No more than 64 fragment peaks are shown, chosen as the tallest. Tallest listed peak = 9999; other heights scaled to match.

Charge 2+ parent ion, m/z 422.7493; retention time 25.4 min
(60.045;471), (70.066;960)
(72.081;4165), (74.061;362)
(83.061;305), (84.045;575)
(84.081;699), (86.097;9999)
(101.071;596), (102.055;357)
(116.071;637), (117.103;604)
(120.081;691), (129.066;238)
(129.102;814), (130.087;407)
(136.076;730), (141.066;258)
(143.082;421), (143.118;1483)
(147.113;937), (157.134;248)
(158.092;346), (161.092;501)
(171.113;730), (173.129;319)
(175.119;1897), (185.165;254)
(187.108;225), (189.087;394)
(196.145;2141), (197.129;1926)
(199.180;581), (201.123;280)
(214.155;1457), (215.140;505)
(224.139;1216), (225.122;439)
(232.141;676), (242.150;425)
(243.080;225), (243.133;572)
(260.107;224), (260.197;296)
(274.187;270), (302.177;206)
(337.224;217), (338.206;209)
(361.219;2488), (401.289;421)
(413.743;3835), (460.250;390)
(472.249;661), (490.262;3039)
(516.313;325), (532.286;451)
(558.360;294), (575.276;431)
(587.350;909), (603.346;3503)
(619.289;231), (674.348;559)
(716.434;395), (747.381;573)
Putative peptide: QISDLIR
Confidence: 0.98
Molecular formula: C36H65N11O12
Calculated mass: 843.4814 Da
Mass error: +3.1 ppm
Share of listed intensity explained: 44%
Protein match: Bridge-like lipid transfer protein family member 1 (BLTP1, Q2LD37)
Species: Homo sapiens
Ions assigned: 175.12 = y1; 401.29 = y3; 516.31 = y4; 603.35 = y5; 302.18 = y5²⁺; 716.43 = y6; 242.15 = b2; 158.09 = y1-NH3; 224.14 = b2-H2O; 225.12 = b2-NH3; 101.07 = a1; 214.16 = a2; 413.74 = prec-H2O²⁺; 173.13 = int. IS-CO; 201.12 = int. IS; 60.05 = imm S; 84.05 = imm Q-NH3; 86.10 = imm L/I

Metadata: In terms of species, the sample is from Homo sapiens. Experimental condition: treatment: bait: biotinylated LINC00955 RNA probe. Peptides were generated by digestion with trypsin. Instrument: Q Exactive HF (fragmentation by HCD).